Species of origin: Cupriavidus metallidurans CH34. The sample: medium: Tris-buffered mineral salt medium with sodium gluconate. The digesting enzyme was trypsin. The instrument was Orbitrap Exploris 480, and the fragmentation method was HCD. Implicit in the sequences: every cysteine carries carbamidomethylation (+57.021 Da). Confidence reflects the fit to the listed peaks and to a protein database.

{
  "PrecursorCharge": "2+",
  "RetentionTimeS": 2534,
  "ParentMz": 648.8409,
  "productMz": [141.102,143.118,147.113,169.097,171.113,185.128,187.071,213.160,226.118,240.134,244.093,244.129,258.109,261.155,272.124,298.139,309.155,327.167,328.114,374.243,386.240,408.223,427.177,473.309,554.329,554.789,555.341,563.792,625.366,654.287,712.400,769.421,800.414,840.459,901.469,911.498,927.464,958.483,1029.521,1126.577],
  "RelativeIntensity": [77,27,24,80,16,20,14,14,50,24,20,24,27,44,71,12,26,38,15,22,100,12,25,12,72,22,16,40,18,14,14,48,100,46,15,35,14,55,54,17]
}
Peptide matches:
1. VAPAGTPDDVINK (confidence 99%)
Modifications: none
Calculated monoisotopic mass: 1295.6721 Da
Backbone bonds with an ion: 9 of 12
From protein: Extra-cytoplasmic Solute Receptor protein (bug, Q1LR19)
Organism: Cupriavidus metallidurans
Neutral mass: 1295.667 Da
Stretches of unproven order: V1-A2, P7-D9
Interpreted peaks:
| m/z | ion |
|---|---|
| 147.11 | y1 +K |
| 261.16 | y2 +N |
| 374.24 | y3 +I |
| 473.31 | y4 +V |
| 800.41 | y7 +PDD |
| 901.47 | y8 +T |
| 958.48 | y9 +G |
| 1029.52 | y10 +A |
| 1126.58 | y11 +P |
| 563.79 | y11++ |
| 171.11 | b2 +VA |
| 244.13 | y2-NH3 |
| 554.79 | y11-H2O++ |
| 143.12 | a2 |
| 226.12 | int(PAG) |
| 240.13 | int(APA) |
| 327.17 | int(PAGT) |
| 328.11 | int(PDD) |